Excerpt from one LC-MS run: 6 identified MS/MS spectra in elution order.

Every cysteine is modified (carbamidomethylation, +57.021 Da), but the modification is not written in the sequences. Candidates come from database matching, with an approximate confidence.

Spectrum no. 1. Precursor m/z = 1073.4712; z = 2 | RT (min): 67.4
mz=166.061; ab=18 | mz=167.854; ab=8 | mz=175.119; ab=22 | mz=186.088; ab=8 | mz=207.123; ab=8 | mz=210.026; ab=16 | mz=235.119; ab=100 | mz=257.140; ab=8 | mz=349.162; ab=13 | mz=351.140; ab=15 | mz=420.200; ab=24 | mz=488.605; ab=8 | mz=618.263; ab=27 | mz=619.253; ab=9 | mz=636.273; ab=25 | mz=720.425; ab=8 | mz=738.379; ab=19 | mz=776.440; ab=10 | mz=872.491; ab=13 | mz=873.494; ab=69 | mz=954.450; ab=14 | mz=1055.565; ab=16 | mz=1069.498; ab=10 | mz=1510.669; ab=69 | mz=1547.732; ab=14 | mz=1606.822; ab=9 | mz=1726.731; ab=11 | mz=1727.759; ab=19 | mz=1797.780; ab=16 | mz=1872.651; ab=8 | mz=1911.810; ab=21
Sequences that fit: {"PHNASEPTQDDTDYLSAER": "90%"}
Mods: none
Bond coverage: 7 of 18
Protein: Uncharacterized protein (LtaPh_1500700, A0A640KBX9)
Peak annotations: 175.119: y1; 186.088: internal-NA; 207.123: a2; 235.119: b2; 349.162: b3; 420.200: b4; 618.263: b6-H2O; 619.253: b6-NH3; 636.273: b6; 738.379: y6; 954.450: y8; 1510.669: y13; 1726.731: y15; 1797.780: y16; 1911.810: y17

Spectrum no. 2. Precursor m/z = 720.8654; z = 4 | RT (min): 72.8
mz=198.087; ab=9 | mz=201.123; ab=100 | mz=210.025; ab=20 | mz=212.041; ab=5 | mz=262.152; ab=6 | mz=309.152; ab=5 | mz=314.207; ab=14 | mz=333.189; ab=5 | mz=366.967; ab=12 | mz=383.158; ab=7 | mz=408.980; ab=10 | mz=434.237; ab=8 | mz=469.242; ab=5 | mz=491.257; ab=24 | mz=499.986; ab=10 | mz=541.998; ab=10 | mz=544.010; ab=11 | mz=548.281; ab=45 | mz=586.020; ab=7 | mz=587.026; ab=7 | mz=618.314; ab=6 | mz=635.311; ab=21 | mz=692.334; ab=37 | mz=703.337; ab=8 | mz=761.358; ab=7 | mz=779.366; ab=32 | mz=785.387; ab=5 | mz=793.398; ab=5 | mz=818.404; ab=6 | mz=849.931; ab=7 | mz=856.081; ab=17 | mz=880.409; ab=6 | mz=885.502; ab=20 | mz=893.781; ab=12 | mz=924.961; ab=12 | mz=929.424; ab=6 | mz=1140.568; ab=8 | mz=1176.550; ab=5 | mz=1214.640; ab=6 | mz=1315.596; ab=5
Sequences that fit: {"SLLGSAASSEKPLRTPSTDTTSGSGGTASR with an M+1 precursor": "90%"}
Mods: none
Bond coverage: 13 of 29
Protein: Uncharacterized protein (LtaPh_3614700, A0A640KW39)
Peak annotations: 201.123: b2; 262.152: y2; 309.152: y7-H2O 2+; 314.207: b3; 333.189: y3; 434.237: y4; 491.257: y5; 548.281: y6; 635.311: y7; 692.334: y8; 761.358: y9-H2O; 779.366: y9; 856.081: y27 3+; 880.409: y10; 893.781: y28 3+; 924.961: y19 2+; 1140.568: y23 2+

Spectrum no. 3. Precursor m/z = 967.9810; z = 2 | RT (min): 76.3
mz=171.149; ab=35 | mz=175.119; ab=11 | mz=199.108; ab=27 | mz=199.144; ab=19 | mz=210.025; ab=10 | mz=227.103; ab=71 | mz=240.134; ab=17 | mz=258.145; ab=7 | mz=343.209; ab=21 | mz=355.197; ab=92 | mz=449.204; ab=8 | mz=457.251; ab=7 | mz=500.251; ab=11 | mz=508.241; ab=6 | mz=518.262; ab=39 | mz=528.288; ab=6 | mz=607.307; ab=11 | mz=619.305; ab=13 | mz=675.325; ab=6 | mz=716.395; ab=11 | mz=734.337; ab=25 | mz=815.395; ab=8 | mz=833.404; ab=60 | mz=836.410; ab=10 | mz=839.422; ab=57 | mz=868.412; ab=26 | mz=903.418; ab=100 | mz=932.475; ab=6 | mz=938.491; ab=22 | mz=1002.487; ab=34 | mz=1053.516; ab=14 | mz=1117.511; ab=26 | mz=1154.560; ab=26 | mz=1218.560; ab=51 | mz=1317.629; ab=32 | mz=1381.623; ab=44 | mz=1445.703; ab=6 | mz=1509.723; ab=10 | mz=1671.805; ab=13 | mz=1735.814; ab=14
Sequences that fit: {"VVPEKYTDVPMM(ox)ANPAR with an M+1 precursor": "90%", "VVPEKYTDVPM(ox)MANPAR with an M+1 precursor": "10%"}
Positional isomers that this scan does not fully resolve.
Mods: oxidation on M12
Bond coverage: 12 of 16
Protein: Uncharacterized protein (LtaPh_1015100, A0A640KAA9)
Peak annotations (first sequence): 171.149: a2; 175.119: y1; 199.108: internal-PE-CO; 199.144: b2; 227.103: internal-PE; 240.134: internal-EK-H2O; 258.145: internal-EK; 343.209: y3; 355.197: internal-PEK; 457.251: y4; 508.241: internal-KYTD; 518.262: internal-PEKY; 528.288: y5; 619.305: internal-PEKYT; 675.325: y6; 716.395: b6; 734.337: internal-PEKYTD; 836.410: y15-CH4SO 2+; 839.422: y8-CH4SO; 868.412: y15 2+; 903.418: y8; 932.475: b8; 938.491: y9-CH4SO; 1002.487: y9; 1053.516: y10-CH4SO; 1117.511: y10; 1154.560: y11-CH4SO; 1218.560: y11; 1317.629: y12-CH4SO; 1381.623: y12; 1509.723: y13; 1735.814: y15

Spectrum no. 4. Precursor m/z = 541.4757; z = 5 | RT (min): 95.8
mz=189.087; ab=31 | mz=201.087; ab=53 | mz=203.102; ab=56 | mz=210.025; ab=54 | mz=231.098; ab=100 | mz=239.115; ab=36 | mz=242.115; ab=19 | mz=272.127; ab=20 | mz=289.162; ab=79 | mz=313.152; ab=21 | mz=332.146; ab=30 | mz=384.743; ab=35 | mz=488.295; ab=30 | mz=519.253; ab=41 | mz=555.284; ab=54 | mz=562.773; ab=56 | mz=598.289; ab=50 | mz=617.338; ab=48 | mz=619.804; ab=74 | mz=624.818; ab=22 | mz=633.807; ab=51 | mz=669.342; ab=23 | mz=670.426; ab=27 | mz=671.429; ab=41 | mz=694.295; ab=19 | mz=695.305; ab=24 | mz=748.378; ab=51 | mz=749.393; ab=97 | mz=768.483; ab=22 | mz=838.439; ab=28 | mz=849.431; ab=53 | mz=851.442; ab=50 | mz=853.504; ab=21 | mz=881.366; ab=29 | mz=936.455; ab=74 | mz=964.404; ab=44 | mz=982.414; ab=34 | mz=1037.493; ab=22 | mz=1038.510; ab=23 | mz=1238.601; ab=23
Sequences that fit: {"THAKAETVAEAEVVAASTSTMENAKR with an M+1 precursor": "99%"}
Mods: none
Bond coverage: 15 of 25
Protein: tRNA/rRNA methyltransferase SpoU type domain-containing protein (LtaPh_2418100, A0A640KIY7)
Peak annotations: 189.087: internal-ST; 201.087: internal-AE; 203.102: internal-ET-CO; 231.098: internal-ET; 239.115: b2; 272.127: internal-AEA; 488.295: y4; 519.253: y9 2+; 555.284: b11 2+; 562.773: y10 2+; 598.289: y11 2+; 617.338: y5; 619.804: b12 2+; 633.807: y12 2+; 669.342: b13 2+; 748.378: y6; 838.439: b8; 849.431: y7; 936.455: y8; 1037.493: y9; 1038.510: b10; 1238.601: b12

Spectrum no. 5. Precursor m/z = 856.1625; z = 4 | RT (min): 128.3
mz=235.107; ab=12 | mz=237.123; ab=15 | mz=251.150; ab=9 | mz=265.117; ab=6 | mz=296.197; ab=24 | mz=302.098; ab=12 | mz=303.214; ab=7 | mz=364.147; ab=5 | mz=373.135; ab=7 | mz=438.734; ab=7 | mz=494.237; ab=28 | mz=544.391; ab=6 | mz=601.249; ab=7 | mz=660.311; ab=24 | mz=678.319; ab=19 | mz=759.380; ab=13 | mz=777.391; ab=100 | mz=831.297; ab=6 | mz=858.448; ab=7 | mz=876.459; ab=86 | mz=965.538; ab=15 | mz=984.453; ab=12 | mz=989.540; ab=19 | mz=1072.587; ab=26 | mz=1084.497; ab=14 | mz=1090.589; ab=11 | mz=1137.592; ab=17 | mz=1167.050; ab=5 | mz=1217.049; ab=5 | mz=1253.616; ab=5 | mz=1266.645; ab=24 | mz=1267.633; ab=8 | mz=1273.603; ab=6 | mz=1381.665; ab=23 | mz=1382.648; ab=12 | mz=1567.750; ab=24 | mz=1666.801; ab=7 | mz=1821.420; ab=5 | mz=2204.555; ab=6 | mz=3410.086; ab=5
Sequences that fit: {"HLQDPSVVLTYAEGDEVWDEGDYEELKRK with an M+1 precursor": "99%"}
Mods: none
Bond coverage: 17 of 28
Protein: Fungal lipase-type domain-containing protein (LtaPh_3521900, A0A640KYU5)
Peak annotations: 235.107: internal-YA; 237.123: internal-TY-CO; 251.150: b2; 265.117: internal-TY; 302.098: internal-EGD; 303.214: y2; 373.135: internal-AEGD; 438.734: b8 2+; 494.237: b4; 544.391: y4; 660.311: b6-H2O; 678.319: b6; 759.380: b7-H2O; 777.391: b7; 858.448: b8-H2O; 876.459: b8; 965.538: y7; 984.453: y16 2+; 989.540: b9; 1072.587: b10-H2O; 1084.497: y18 2+; 1090.589: b10; 1137.592: y9; 1266.645: y10; 1381.665: y11; 1567.750: y12; 1666.801: y13

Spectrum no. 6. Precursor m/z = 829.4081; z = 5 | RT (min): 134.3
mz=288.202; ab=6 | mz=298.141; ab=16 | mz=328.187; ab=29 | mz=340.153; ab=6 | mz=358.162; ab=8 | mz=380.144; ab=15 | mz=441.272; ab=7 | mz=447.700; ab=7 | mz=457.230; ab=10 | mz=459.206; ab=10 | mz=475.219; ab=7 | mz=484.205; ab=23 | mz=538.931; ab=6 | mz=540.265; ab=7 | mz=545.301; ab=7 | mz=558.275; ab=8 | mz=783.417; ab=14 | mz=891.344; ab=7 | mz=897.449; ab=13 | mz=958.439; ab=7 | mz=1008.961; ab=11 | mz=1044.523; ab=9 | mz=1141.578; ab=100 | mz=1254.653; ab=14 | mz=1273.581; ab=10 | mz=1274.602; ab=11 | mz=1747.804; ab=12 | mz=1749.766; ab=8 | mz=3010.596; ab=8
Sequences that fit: {"TDYLPRFEHNPYVDPDGVDVTELDVLPFNTHEQIR with an M+2 precursor": "90%"}
Mods: none
Bond coverage: 11 of 34
Protein: Uncharacterized protein (LtaPh_2117000, A0A640KFB9)
Peak annotations: 288.202: y2; 328.187: internal-LDV; 358.162: internal-ELD; 380.144: b3; 441.272: internal-LDVL; 457.230: internal-ELDV; 459.206: internal-TELD; 475.219: b4-H2O; 484.205: internal-PDGVD; 545.301: y4; 783.417: y6; 897.449: y7; 1008.961: b17 2+; 1044.523: y8; 1141.578: y9; 1254.653: y10; 1273.581: b10; 1747.804: b14

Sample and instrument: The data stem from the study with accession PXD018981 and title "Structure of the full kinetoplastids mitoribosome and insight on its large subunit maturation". The study's record names Leishmania tarentolae and Trypanosoma cruzi cruzi. The protease used was trypsin. Acquisition details: instrument Q Exactive, fragmentation HCD.